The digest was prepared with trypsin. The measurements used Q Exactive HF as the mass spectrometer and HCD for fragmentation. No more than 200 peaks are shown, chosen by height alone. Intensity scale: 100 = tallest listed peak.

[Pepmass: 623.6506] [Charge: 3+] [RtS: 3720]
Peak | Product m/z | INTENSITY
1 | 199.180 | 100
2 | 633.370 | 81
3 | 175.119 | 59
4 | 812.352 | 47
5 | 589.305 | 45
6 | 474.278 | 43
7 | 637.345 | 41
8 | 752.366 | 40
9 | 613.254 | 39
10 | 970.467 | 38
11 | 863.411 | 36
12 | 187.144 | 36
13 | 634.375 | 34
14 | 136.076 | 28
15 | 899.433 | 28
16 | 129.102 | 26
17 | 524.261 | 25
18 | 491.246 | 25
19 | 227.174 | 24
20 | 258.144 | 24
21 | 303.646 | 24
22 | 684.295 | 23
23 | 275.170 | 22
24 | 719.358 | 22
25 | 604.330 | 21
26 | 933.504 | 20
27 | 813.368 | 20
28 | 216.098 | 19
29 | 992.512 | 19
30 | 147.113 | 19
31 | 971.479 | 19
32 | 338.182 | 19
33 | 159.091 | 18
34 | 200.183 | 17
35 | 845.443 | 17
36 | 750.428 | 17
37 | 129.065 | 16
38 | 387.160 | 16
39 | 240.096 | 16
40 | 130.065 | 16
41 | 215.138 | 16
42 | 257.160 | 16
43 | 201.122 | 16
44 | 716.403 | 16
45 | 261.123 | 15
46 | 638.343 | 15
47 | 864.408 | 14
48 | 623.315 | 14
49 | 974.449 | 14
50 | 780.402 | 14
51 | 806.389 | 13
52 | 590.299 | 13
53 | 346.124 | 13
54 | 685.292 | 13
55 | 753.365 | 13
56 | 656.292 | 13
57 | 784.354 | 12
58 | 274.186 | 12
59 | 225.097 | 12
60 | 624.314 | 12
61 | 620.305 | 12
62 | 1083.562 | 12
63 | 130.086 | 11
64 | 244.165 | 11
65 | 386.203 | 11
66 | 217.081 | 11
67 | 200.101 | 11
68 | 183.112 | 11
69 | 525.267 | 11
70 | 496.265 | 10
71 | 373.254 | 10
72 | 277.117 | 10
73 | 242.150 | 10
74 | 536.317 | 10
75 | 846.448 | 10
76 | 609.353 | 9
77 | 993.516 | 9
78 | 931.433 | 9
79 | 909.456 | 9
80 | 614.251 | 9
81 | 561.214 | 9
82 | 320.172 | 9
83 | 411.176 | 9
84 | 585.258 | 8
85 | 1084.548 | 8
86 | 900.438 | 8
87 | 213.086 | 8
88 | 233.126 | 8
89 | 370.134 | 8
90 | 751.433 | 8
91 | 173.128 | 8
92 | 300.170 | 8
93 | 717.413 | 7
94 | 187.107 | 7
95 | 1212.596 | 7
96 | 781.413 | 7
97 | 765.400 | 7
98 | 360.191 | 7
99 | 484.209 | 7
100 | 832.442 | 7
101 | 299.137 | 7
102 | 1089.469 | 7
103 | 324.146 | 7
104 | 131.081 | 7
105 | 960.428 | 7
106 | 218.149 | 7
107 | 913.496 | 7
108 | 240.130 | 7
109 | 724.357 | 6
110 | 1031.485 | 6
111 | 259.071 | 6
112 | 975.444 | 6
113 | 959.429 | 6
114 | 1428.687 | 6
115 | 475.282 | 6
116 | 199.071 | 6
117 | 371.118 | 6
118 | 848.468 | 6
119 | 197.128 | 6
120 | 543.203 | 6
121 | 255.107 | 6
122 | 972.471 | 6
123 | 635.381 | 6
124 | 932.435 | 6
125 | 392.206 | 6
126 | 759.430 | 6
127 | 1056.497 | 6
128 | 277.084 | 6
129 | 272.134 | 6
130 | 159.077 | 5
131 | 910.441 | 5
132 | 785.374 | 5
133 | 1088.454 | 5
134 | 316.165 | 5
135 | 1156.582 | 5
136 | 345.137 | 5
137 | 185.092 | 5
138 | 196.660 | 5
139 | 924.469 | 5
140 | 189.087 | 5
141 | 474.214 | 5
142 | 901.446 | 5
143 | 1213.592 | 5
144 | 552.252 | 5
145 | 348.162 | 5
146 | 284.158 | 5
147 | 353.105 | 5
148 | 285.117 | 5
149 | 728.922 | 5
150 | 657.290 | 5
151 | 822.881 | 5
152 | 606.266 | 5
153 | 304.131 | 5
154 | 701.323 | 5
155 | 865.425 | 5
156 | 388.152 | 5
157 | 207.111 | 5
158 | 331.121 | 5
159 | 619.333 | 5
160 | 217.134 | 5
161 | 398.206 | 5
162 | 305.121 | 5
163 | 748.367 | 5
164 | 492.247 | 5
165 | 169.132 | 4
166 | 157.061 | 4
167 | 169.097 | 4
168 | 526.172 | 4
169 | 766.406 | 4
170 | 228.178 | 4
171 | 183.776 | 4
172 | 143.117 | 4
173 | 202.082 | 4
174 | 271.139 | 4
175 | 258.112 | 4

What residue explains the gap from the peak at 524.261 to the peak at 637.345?
Observed difference: 113.084. Matching residue: leucine or isoleucine (L/I). Residue mass: 113.084.

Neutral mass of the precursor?
Neutral mass: 1867.930 Da; formula: (m/z − 1.00728) × 3.

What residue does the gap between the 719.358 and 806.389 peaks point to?
Observed difference: 87.031. Matching residue: serine (S). Residue mass: 87.032.

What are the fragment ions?
129.10 -> y1-H2O | 130.09 -> y1-NH3 | 147.11 -> y1 | 159.09 -> imm(W) | 173.13 -> a2 | 183.11 -> b2-H2O | 201.12 -> b2 | 257.16 -> y2-H2O | 258.14 -> y2-NH3 | 275.17 -> y2 | 320.17 -> b3-H2O | 338.18 -> b3 | 386.20 -> y3-H2O | 411.18 -> SHW internal | 491.25 -> y4 | 492.25 -> y4 13C | 496.27 -> a4 | 524.26 -> b4 | 525.27 -> b4 13C | 604.33 -> y5 | 609.35 -> a5 | 619.33 -> b5-H2O | 637.35 -> b5 | 638.34 -> b5 13C | 719.36 -> y6 | 750.43 -> b6 | 751.43 -> b6 13C | 806.39 -> y7 | 863.41 -> y8 | 864.41 -> y8 13C | 974.45 -> y9-NH3 | 975.44 -> y9-NH3 13C

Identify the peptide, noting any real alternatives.
ISHWLLQQGSDLSEQK - almost certain